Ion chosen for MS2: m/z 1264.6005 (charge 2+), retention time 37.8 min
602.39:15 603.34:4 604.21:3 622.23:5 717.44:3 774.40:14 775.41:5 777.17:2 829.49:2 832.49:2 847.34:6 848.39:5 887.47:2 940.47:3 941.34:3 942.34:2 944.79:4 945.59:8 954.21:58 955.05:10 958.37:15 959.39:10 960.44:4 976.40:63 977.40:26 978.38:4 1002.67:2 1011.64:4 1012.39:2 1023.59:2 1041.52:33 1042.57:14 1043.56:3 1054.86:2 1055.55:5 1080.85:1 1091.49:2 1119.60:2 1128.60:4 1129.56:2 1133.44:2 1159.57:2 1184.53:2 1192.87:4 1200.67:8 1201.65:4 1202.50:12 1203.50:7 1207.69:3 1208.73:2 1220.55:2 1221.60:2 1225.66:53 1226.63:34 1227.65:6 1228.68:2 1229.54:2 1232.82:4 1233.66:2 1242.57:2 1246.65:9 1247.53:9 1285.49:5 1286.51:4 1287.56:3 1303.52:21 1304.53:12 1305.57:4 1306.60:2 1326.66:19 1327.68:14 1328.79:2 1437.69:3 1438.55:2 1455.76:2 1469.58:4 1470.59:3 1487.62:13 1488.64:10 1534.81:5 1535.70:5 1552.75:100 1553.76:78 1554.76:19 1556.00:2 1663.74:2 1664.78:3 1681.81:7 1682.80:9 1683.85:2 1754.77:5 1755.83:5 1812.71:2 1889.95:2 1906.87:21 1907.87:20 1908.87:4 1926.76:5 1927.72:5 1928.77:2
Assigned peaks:
- 602.39: y6+
- 717.44: y7+
- 774.40: y8+
- 887.47: y9+
- 1041.52: y11+
- 1128.60: y12+
- 1225.66: y13+
- 1326.66: y14+
- 1552.75: y16+
- 1681.81: y17+
- 1906.87: y19+
- 954.21: y19++
- 1011.64: y20++
- 622.23: b6+
- 847.34: b8+
- 976.40: b9+
- 1202.50: b11+
- 1303.52: b12+
- 1487.62: b14+
- 1754.77: b17+
- 1926.76: b19+
- 1207.69: y13-H2O+
- 1437.69: y15-H2O+
- 1534.81: y16-H2O+
- 1664.78: y17-NH3+
- 958.37: b9-H2O+
- 1184.53: b11-H2O+
- 1285.49: b12-H2O+
- 1469.58: b14-H2O+
- 603.34: y6+ M+1
- 775.41: y8+ M+1
- 977.40: b9+ M+1
- 1042.57: y11+ M+1
- 1129.56: y12+ M+1
- 1203.50: b11+ M+1
- 1208.73: y13-H2O+ M+1
- 1226.63: y13+ M+1
- 1304.53: b12+ M+1
- 1327.68: y14+ M+1
- 1438.55: y15-H2O+ M+1
- 1488.64: b14+ M+1
- 1553.76: y16+ M+1
- 1682.80: y17+ M+1
- 1755.83: b17+ M+1
- 1907.87: y19+ M+1
- 1927.72: b19+ M+1
Call: GSFQSDPQEPETPSPGIGDSGLLGR - very high
Chemical formula: C107H166N30O41; Calculated mass: 2527.1827 Da; Mass error: +1.5 ppm; Share of listed intensity explained: 79%; Measured neutral mass: 2527.186 Da

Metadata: Experimental condition: run type: standard; material: synthetic tryptic peptide pool. Instrument used: Orbitrap Fusion ETD. Fragmentation used: CID. Low-resolution MS/MS; allow 0.5 m/z on fragment masses. These are synthetic peptides, not a digest.